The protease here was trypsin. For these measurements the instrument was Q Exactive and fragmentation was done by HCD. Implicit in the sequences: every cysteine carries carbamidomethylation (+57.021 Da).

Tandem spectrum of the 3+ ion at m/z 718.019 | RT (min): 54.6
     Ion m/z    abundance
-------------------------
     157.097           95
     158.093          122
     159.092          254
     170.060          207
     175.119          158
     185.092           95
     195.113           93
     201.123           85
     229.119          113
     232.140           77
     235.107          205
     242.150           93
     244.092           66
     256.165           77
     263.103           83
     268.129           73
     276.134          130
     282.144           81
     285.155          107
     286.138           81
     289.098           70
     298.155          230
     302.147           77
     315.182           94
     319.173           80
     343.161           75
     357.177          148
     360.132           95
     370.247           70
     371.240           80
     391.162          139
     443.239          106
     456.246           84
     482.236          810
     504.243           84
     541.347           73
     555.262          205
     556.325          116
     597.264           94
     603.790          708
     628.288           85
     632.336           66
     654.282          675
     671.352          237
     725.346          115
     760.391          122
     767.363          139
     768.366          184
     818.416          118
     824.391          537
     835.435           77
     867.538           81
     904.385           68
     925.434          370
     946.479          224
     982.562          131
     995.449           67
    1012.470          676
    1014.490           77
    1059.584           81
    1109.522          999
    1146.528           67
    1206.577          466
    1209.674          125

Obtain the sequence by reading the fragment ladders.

Precursor at m/z 718.019 and 3+, hence neutral mass 2151.035 Da.

Starting from water plus a proton (19.018), the y series reads from the C-terminus:
y1 175.119: +156.101 = R
y2 232.140: +57.021 = G
y3 319.173: +87.033 = S
y4 482.236: +163.063 = Y
y5 597.264: +115.028 = D
y6 654.282: +57.018 = G
y7 767.363: +113.081 = L/I
y8 824.391: +57.028 = G
y9 925.434: +101.043 = T
y10 1012.470: +87.036 = S
y11 1109.522: +97.052 = P
y12 1206.577: +97.055 = P
Remaining mass between the last y ion and MH+: 945.47 = a stretch of undetermined residues

b series, N-terminal end first, starting from the mass of a proton (1.007):
b2 315.182: +314.175 = maybe K + W; order not shown
b(n) 443.239: +128.057 = maybe Q, or A + G; order not shown
b(n) 556.325: +113.086 = L/I
b(n) 671.352: +115.027 = D
b(n) 818.416: +147.064 = F
b(n) 946.479: +128.063 = Q

Partial sequence: [314.175][128.057]LDFQPPSTGLGDYSGR. Any L could be I.

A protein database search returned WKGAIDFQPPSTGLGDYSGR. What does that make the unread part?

- WK: calculated 314.174, observed 314.175
- GA: calculated 128.059, observed 128.057
The peptide's calculated mass is 2151.039 Da.

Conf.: 99%
Labelled peaks: int. PS-28 = 157.097 | b2(2+) = 158.093 | immonium W = 159.092 | y1 = 175.119 | int. PS = 185.092 | int. PP = 195.113 | int. ID-28 = 201.123 | int. ID = 229.119 | y2 = 232.140 | int. DF-28 = 235.107 | int. GAI = 242.150 | int. DF = 263.103 | int. PST-18 = 268.129 | int. FQ = 276.134 | int. PPS = 282.144 | int. PST = 286.138 | b2-17 = 298.155 | y3-17 = 302.147 | b2 = 315.182 | y3 = 319.173 | int. PSTG = 343.161 | int. GAID = 357.177 | int. KGAI = 370.247 | int. DFQ = 391.162 | b4 = 443.239 | int. PSTGL = 456.246 | y4 = 482.236 | int. IDFQ = 504.243 | y11(2+) = 555.262 | b5 = 556.325 | y5 = 597.264 | y12(2+) = 603.790 | y6 = 654.282 | b6 = 671.352 | y7 = 767.363 | b7 = 818.416 | y8 = 824.391 | y9 = 925.434 | b8 = 946.479 | y10-17 = 995.449 | y10 = 1012.470 | y11 = 1109.522 | y12 = 1206.577